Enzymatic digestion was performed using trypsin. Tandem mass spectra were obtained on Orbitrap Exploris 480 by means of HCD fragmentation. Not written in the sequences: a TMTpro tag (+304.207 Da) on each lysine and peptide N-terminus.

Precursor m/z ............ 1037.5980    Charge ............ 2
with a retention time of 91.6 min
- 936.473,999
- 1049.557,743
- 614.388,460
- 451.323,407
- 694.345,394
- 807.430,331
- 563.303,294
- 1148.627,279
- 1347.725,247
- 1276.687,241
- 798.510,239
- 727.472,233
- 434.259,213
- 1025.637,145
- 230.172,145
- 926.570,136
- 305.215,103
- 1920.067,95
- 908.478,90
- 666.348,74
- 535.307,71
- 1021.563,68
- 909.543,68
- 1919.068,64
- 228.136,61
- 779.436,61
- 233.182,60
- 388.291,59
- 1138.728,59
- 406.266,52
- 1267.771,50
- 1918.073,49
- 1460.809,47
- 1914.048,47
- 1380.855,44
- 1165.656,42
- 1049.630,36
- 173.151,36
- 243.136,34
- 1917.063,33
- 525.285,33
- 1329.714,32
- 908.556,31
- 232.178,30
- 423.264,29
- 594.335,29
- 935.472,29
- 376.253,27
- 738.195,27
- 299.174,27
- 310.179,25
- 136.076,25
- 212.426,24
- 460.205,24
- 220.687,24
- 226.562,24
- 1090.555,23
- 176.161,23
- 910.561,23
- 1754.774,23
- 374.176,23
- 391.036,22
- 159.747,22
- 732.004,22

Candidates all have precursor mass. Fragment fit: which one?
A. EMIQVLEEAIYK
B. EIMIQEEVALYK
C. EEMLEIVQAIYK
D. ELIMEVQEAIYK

Answer: C

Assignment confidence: 99%
Peak annotations:
ion	m/z
b5	936.473
b6	1049.557
y2	614.388
y1	451.323
b3	694.345
b4	807.430
b2	563.303
b7	1148.627
b9	1347.725
b8	1276.687
y4	798.510
y3	727.472
b1	434.259
y6	1025.637
y5	926.570
intact tag	305.215
a5	908.478
a3	666.348
a2	535.307
a6	1021.563
y5-NH3	909.543
VQ internal	228.136
a4	779.436
y7	1138.728
a1	406.266
y8	1267.771
b10	1460.809
y9	1380.855
LE internal	243.136
b9-H2O	1329.714
VQA internal	299.174
imm. Y	136.076
EML internal	374.176